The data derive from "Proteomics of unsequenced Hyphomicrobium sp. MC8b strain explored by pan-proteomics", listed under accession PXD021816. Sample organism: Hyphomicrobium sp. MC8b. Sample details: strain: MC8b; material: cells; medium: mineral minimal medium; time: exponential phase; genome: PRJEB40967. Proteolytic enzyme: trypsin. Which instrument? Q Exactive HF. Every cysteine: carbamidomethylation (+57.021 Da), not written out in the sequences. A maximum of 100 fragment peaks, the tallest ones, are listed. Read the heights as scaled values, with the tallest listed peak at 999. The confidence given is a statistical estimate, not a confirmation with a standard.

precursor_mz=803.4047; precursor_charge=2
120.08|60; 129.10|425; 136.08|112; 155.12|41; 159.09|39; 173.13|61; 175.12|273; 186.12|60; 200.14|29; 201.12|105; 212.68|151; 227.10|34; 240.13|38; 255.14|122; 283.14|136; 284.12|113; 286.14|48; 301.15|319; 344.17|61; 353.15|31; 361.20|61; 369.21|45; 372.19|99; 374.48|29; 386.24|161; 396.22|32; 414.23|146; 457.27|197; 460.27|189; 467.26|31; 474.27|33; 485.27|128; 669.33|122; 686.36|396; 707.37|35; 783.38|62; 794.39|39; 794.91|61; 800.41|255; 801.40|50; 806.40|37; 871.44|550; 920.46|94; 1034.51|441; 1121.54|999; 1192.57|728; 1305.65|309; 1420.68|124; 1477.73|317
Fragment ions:
mz,ion
175.12,y1
361.20,y2
460.27,y3
686.36,y5
800.41,y6
871.44,y7
1034.51,y8
1121.54,y9
1192.57,y10
1305.65,y11
1420.68,y12
1477.73,y13
186.12,b2
301.15,b3
414.23,b4
485.27,b5
806.40,b8
920.46,b9
344.17,y2-NH3
669.33,y5-NH3
783.38,y6-NH3
283.14,b3-H2O
284.12,b3-NH3
396.22,b4-H2O
467.26,b5-H2O
386.24,a4
457.27,a5
794.39,precursor-H2O^2+
227.10,int. PE
286.14,int. GDL
136.08,Imm-Y
159.09,Imm-W
Proposed peptide: KGDLASYANPEVWR
Confidence: high
Runners-up: none in contention
Elemental formula: C72H108N20O22 | Precursor mass error: +0.1 ppm | Bonds covered: 12 of 13 | Neutral mass: 1604.795 Da | Stretches of unproven order: P10-E11